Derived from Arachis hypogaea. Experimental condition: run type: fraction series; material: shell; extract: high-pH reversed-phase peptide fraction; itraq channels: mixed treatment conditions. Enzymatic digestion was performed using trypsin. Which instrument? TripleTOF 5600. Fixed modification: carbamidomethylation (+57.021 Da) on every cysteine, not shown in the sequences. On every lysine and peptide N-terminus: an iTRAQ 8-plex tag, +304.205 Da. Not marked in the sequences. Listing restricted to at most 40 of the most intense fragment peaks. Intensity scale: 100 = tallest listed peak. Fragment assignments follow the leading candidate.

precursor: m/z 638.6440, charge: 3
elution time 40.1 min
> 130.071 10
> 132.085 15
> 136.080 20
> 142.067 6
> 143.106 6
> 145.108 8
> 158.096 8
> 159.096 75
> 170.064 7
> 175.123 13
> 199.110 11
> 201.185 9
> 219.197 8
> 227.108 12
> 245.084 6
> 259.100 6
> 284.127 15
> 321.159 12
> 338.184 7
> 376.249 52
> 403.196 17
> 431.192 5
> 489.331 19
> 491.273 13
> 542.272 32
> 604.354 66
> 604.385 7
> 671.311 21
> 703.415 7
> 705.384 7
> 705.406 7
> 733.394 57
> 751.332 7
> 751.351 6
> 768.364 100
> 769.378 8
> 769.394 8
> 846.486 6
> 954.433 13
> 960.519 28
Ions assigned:
338.184	y2
542.272	y4
671.311	y5
768.364	y6
954.433	y7
376.249	b1
489.331	b2
604.354	b3
733.394	b4
846.486	b5
960.519	b6
321.159	y2-NH3
751.332	y6-NH3
705.406	a4
431.192	PEGF internal
Putative IDs:
1) AIDEINWPEGFYR (prob. 0.99)
Modifications: only the fixed ones; Elemental formula: C82[13C]7H128N21[15N]O25; Calculated mass: 1912.9626 Da; Precursor mass error: -27.4 ppm; Intensity explained: 58%; Bond coverage: 10 of 12; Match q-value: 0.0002; Protein: Phosphoribosylamine--glycine ligase (Ahy_A02g005670, A0A445E7J0); Protein positions: 499-511; Neutral mass: 1912.910 Da; Residues the ladder does not order: G10-F11, Y12-R13